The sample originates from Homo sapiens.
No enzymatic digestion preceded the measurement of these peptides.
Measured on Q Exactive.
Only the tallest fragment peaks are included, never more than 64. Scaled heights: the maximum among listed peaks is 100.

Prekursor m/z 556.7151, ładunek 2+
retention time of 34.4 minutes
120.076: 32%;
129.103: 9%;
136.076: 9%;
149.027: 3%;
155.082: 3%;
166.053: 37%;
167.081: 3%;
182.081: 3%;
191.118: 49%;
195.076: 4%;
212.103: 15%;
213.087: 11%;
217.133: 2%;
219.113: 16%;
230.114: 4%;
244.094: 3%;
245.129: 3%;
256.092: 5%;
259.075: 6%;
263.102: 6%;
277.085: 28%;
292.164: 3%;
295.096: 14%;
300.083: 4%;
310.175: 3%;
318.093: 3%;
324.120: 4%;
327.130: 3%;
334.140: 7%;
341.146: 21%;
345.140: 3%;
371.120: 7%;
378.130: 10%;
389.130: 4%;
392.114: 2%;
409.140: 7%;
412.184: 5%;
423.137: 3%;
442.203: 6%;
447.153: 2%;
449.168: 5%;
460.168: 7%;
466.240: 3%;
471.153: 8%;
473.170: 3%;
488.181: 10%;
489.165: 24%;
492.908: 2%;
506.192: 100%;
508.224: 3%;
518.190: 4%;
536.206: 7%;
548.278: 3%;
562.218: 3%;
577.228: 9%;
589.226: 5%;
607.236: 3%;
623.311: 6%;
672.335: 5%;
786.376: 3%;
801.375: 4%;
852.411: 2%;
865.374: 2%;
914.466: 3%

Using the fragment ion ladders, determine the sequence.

Given a precursor m/z of 556.7151 and a charge of 2+, the neutral mass equals 1111.416 Da.

With water plus a proton (19.018) as the starting point, the y ladder from the C-terminus reads:
y1 166.053: +147.035 = M(+15.99)
y2 295.096: +129.043 = E
y3 409.140: +114.044 = N
y4 506.192: +97.052 = P
y5 577.228: +71.036 = A
Step from the last y ion to MH+: 535.19 = a stretch that the mass alone does not identify

Reading the b ions from the N-terminus, with a proton (1.007) as the start:
b2 219.113: +218.106 = possibly A + F (order not shown)
b3 334.140: +115.027 = D
b4 449.168: +115.028 = D
b6 607.236: +158.068 = possibly A + S, or G + T (order not shown)

From b 449.168, y 577.228 and the neutral mass: 87.03 = S

The steps fix <218.106>DDSAPNEM[+15.9949], where a mass stands for residues that they leave open.

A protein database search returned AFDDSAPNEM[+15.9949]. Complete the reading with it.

218.106: AF, 218.106 by calculation
Calculated mass 1111.413 Da; observed 1111.416 Da.

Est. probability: 0.99
Fragment annotation: 166.053: y1, 295.096: y2, 409.140: y3, 506.192: y4, 577.228: y5, 219.113: b2, 334.140: b3, 449.168: b4, 607.236: b6, 277.085: y2-H2O, 345.140: y3-CH4SO, 392.114: y3-NH3, 488.181: y4-H2O, 489.165: y4-NH3, 518.190: b5-H2O, 589.226: b6-H2O, 191.118: a2, 212.103: PN internal, 244.094: NE internal, 263.102: FD internal, 300.083: DDS-H2O internal, 318.093: DDS internal, 341.146: PNE internal, 378.130: FDD internal, 389.130: DDSA internal, 412.184: APNE internal